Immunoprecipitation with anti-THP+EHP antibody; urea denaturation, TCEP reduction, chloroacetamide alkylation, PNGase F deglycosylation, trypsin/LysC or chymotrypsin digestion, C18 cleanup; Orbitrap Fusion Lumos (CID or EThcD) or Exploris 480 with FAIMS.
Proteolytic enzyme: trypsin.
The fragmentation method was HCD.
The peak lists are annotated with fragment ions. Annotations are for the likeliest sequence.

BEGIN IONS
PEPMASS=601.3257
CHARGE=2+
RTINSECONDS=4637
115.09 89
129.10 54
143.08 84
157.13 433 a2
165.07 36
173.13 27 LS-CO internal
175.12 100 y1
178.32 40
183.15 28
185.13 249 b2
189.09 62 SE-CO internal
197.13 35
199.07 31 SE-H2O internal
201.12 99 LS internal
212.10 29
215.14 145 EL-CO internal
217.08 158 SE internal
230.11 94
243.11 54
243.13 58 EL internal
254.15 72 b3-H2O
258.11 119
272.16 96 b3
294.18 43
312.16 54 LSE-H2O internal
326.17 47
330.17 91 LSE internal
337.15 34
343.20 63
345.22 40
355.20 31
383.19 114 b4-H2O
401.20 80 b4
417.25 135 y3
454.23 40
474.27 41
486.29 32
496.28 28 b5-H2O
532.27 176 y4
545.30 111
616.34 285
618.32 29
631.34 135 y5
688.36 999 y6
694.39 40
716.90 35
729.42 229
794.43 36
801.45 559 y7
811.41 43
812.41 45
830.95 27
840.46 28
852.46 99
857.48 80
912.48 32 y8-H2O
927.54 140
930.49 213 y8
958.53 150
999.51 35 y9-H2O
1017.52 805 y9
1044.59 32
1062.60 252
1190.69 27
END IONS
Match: ALSELGVDLER, near certain, 99%
Theoretical neutral mass: 1200.6350 Da
Precursor mass error: +1.5 ppm
Explained intensity: 65%
Cleavages seen: 8 of 10
Termini: one end was not made by the enzyme